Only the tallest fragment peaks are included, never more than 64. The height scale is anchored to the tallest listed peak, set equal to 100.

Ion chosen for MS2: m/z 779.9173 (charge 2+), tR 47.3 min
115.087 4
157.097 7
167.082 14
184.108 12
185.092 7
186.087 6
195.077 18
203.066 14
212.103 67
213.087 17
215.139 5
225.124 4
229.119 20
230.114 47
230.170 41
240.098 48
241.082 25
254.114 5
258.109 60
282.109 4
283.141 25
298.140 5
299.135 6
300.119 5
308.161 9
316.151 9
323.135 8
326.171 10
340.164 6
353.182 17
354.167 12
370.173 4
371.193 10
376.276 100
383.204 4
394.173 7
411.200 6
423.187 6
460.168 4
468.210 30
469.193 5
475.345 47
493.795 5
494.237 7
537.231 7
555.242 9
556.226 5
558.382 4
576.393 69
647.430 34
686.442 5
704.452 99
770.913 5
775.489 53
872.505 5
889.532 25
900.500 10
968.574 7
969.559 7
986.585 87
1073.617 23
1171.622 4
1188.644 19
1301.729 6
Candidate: QEIDSPNAGATVK(+229.16) (99%)
Elemental formula: C63[13C]4H112N17[15N]O24; Theoretical neutral mass: 1557.8201 Da; Share of listed intensity explained: 90%; Bond coverage: 11 of 12; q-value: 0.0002; Source protein: Heterogeneous nuclear ribonucleoprotein 87F (Hrb87F, P48810); Position in protein: 103-115
Ion assignments: 157.097: int. SP-CO, 167.082: int. SP-H2O, 184.108: int. PN-CO, 185.092: int. SP, 186.087: int. NA, 203.066: int. DS, 212.103: int. PN, 229.119: int. ID, 230.114: a2, 230.170: cleaved tag, 240.098: b2-H2O, 241.082: b2-NH3, 258.109: b2, 282.109: int. DSP-H2O, 283.141: int. PNA, 298.140: int. IDS-H2O, 299.135: int. SPN, 300.119: int. DSP, 316.151: int. IDS, 340.164: int. PNAG, 353.182: b3-H2O, 354.167: b3-NH3, 370.173: int. SPNA, 371.193: b3, 376.276: y1, 411.200: int. PNAGA, 468.210: b4-H2O, 469.193: b4-NH3, 475.345: y2, 493.795: y8^2, 555.242: b5-H2O, 556.226: b5-NH3, 558.382: y3-H2O, 576.393: y3, 647.430: y4, 686.442: y5-H2O, 704.452: y5, 770.913: parent-H2O^2, 775.489: y6, 872.505: y7-NH3, 889.532: y7, 968.574: y8-H2O, 969.559: y8-NH3, 986.585: y8, 1073.617: y9, 1171.622: y10-NH3, 1188.644: y10, 1301.729: y11

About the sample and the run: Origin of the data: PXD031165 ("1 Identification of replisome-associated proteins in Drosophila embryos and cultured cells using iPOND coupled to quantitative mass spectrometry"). Sample species: Drosophila melanogaster. Digested with trypsin. The peptide ions were fragmented by HCD.